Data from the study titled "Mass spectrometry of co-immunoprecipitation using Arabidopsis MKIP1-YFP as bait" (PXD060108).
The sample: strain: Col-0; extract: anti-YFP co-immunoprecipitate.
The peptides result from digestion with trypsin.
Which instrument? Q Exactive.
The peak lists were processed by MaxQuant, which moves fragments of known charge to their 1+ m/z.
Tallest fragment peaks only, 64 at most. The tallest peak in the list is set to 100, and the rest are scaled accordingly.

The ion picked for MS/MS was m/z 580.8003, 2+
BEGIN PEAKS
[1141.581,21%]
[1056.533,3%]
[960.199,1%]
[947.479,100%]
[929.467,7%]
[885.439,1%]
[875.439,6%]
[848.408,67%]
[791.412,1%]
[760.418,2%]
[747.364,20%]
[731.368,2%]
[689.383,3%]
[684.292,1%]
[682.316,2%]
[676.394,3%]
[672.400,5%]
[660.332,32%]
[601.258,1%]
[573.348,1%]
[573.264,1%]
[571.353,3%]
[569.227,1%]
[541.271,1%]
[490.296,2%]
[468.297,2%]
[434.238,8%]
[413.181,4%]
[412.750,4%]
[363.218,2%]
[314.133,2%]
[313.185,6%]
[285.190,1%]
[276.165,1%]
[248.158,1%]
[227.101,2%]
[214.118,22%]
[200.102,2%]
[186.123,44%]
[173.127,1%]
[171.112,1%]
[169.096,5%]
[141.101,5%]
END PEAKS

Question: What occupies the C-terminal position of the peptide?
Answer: K = lysine.

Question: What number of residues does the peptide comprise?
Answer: It contains 10 residues.

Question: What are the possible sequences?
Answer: NVVTSPEWTK, near certain

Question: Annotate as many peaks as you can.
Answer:
| m/z | ion |
|---|---|
| 248.16 | y2 |
| 434.24 | y3 |
| 660.33 | y5 |
| 747.36 | y6 |
| 848.41 | y7 |
| 947.48 | y8 |
| 214.12 | b2 |
| 313.19 | b3 |
| 929.47 | y8-H2O |
| 186.12 | a2 |
| 285.19 | a3 |
| 227.10 | internal PE |
| 314.13 | internal SPE |
| 413.18 | internal PEW |

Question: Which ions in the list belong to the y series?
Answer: y2, y3, y5, y6, y7 and y8.

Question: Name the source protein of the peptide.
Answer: 1,4-alpha-glucan-branching enzyme 3, chloroplastic/amyloplastic (SBE3, D2WL32), residues 297 to 306; number of other genes with the same peptide: 3.

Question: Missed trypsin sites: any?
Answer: The peptide contains none.